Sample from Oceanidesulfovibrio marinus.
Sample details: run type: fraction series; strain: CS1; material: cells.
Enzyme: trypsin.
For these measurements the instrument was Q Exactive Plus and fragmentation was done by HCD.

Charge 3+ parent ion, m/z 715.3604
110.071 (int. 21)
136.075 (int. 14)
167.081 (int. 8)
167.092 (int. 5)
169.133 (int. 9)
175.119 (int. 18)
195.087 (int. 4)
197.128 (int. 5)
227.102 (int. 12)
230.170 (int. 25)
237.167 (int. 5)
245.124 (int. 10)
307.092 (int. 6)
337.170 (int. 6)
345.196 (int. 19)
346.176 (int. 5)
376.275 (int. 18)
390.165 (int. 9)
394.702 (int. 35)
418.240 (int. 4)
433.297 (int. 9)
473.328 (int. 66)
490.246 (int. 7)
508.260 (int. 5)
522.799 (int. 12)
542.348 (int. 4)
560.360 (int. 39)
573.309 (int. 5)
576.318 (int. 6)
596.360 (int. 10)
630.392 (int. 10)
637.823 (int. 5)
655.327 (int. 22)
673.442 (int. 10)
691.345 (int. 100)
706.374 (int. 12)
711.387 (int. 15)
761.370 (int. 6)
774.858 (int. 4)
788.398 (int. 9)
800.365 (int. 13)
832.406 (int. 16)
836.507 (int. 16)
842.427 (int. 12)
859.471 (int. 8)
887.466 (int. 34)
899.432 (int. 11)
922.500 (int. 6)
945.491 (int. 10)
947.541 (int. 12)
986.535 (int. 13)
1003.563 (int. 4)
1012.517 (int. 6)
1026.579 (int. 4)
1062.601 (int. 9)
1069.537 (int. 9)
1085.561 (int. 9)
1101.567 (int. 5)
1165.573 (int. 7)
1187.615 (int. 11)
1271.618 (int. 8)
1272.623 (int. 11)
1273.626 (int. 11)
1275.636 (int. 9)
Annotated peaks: cleaved tag (230.170), immonium H (110.071), y1 (376.275), b6 (832.406), y4 (711.387), immonium Y (136.075), y5 (842.427), y3 (596.360), b7 (945.491), y2 (433.297), b9 (1165.573), y6++ (490.246), b5 (761.370), b3 (573.309), b12++ (774.858)
Ranked matches:
#1 [+229.1629]-EVDGMAIYGHMDYGK[+229.1629] (confidence 0.99)
Modified residues: a TMT 6/10/11-plex tag on the N-terminus and a TMT 6/10/11-plex tag on K15
Calculated monoisotopic mass: 2143.0484 Da
Mass error: +5.1 ppm
Explained intensity: 21%
Backbone bonds with an ion: 10 of 14
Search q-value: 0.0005
Measured neutral mass: 2143.059 Da
Likely co-fragmented peptide: [+229.1629]-DYYEVLGVSR (2+), giving y1 (175.119), y4 (418.240), b2 (508.260), y6 (630.392), b4 (800.365), b5 (899.432), y8 (922.500), b6 (1012.517), b7 (1069.537), y9 (1085.561)